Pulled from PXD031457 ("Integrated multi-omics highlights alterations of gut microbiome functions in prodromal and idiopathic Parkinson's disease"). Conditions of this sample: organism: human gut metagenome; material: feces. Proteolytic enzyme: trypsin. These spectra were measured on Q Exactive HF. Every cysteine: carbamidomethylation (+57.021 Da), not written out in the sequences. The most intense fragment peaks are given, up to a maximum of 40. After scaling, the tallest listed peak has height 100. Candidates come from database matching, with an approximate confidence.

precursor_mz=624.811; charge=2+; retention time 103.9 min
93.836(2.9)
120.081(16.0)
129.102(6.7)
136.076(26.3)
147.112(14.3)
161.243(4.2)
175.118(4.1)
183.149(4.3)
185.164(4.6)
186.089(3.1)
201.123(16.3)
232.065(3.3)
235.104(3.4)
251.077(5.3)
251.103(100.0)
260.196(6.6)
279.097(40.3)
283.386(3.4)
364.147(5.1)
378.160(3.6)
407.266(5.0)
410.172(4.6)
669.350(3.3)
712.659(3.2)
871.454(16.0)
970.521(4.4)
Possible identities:
#1 DYVTTFDFLK 99%
Molecular formula: C60H85N11O18
Explained intensity: 87%
Cleavages seen: 6 of 9
Precursor neutral mass: 1247.607 Da
Stretches of unproven order: D1-Y2, F6-D7
Identified fragments:
93.836(2.9) unknown
120.081(16.0) Imm-F
129.102(6.7) y1-H2O
136.076(26.3) Imm-Y
147.112(14.3) y1
161.243(4.2) unknown
175.118(4.1) unknown
183.149(4.3) unknown
185.164(4.6) unknown
186.089(3.1) unknown
201.123(16.3) VT internal
232.065(3.3) unknown
235.104(3.4) unknown
251.077(5.3) unknown
251.103(100.0) a2
260.196(6.6) y2
279.097(40.3) b2
283.386(3.4) unknown
364.147(5.1) TFD internal
378.160(3.6) b3
407.266(5.0) y3
410.172(4.6) FDF internal
669.350(3.3) y5
712.659(3.2) unknown
871.454(16.0) y7
970.521(4.4) y8